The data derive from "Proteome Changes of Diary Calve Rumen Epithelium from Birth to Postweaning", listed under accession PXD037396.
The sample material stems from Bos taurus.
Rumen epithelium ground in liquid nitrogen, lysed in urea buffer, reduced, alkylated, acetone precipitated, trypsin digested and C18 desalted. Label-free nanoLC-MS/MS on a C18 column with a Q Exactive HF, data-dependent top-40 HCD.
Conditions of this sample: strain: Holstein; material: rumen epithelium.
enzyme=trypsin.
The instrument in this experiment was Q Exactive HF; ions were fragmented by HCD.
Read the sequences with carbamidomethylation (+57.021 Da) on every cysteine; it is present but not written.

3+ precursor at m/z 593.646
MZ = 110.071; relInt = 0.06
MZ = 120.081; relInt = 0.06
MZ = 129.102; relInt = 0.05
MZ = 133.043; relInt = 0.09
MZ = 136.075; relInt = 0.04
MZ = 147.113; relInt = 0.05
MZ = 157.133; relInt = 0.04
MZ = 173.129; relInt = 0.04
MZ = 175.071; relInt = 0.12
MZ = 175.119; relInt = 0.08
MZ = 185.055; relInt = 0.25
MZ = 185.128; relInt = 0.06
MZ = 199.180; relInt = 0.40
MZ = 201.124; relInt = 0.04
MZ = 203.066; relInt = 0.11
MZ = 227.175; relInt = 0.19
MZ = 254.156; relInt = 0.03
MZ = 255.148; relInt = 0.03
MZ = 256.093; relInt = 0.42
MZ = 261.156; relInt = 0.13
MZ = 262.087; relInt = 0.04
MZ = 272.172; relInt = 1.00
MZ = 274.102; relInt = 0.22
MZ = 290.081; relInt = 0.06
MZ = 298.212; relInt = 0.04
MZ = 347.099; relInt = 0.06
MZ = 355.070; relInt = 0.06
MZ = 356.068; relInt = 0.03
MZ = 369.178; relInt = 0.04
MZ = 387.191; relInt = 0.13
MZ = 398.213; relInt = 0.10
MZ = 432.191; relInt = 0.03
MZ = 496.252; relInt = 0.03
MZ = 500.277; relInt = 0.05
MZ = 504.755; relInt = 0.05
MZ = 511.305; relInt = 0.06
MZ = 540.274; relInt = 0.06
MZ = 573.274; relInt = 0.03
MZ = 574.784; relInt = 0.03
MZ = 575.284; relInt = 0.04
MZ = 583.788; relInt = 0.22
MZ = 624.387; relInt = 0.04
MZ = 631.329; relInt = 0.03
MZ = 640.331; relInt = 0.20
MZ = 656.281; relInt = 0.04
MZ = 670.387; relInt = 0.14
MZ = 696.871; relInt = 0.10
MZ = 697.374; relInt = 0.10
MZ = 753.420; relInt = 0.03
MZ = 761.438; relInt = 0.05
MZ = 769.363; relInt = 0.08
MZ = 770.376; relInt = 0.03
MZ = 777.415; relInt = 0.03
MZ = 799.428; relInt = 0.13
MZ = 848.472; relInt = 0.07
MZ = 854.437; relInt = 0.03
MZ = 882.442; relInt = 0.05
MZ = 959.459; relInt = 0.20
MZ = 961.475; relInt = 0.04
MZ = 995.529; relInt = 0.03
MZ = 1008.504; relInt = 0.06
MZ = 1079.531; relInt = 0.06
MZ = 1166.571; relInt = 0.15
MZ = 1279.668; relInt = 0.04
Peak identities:
- H immonium, 110.071
- y1-H2O, 129.102
- C(cam) immonium, 133.043
- y1, 147.113
- int. AL-CO, 157.133
- int. LS-CO, 173.129
- a2, 175.071
- b2-H2O, 185.055
- int. AL, 185.128
- int. LS, 201.124
- b2, 203.066
- b3-H2O, 256.093
- y2, 261.156
- b3, 274.102
- int. ALL, 298.212
- b4-H2O, 369.178
- b4, 387.191
- y3, 398.213
- int. LSAC, 432.191
- b5, 500.277
- y8^2, 504.755
- y4, 511.305
- y9^2, 540.274
- y10-H2O^2, 574.784
- y10-NH3^2, 575.284
- y10^2, 583.788
- y5, 624.387
- y11-H2O^2, 631.329
- y11^2, 640.331
- y12^2, 696.871
- y12^2+i, 697.374
- y13^2, 753.420
- y6, 761.438
- y7, 848.472
- y8, 1008.504
- y9, 1079.531
- y10, 1166.571
- y11, 1279.668
Candidate: DSALLLSACSHLLHNK
Probability correct: 0.99
Other contenders: -
Molecular formula: C76H127N23O24S; Monoisotopic mass: 1777.9145 Da; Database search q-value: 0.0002; Source protein: UDP-glucuronosyltransferase (UGT1A1, A7YWD3); Position in protein: 119-134; Taxon: Bos taurus; Order not shown by the fragments: D1-S2
Likely interfering peptide: LLCEGLLDPR [z=2] - y1 175.119, b2 227.175, y2 272.172, b5 573.274, y6 670.387, y7 799.428, y8 959.459